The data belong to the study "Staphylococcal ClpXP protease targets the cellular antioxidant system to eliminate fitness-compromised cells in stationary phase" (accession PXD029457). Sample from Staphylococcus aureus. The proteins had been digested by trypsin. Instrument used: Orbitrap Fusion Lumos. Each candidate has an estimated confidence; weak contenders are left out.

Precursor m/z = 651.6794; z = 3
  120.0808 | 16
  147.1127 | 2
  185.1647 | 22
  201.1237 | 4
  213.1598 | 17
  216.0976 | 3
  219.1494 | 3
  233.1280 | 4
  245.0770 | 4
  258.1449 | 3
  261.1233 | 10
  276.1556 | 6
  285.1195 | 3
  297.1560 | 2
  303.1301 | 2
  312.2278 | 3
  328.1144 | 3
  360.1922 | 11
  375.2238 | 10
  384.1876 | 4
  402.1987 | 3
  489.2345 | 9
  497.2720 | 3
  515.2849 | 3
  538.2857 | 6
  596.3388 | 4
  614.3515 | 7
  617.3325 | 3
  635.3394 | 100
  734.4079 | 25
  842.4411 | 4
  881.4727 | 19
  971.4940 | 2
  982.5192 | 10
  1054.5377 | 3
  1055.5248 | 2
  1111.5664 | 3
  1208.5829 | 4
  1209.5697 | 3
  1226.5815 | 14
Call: VIVTNSIDETFVPYVEK [near certain]
PTMs: none; Calculated monoisotopic mass: 1952.0143 Da; Precursor error: +1.1 ppm; Matched intensity: 90%; Bonds covered: 12 of 16; Species: Staphylococcus aureus
Fragment annotation: y1 +K (147.1127) | y2 +E (276.1556) | y3 +V (375.2238) | y4 +Y (538.2857) | y5 +P (635.3394) | y6 +V (734.4079) | y7 +F (881.4727) | y8 +T (982.5192) | y9 +E (1111.5664) | b2 +VI (213.1598) | b3 +V (312.2278) | b6 +TNS (614.3515) | y2-H2O (258.1449) | y5-H2O (617.3325) | y10-H2O (1208.5829) | y10-NH3 (1209.5697) | b6-H2O (596.3388) | b10-H2O (1054.5377) | b10-NH3 (1055.5248) | a2 (185.1647) | int VT (201.1237) | int TN (216.0976) | int PY-CO (233.1280) | int DE (245.0770) | int PY (261.1233) | int TNS-H2O (285.1195) | int TNS (303.1301) | int VPY (360.1922) | int VTNS (402.1987) | int PYVE (489.2345) | imm F (120.0808)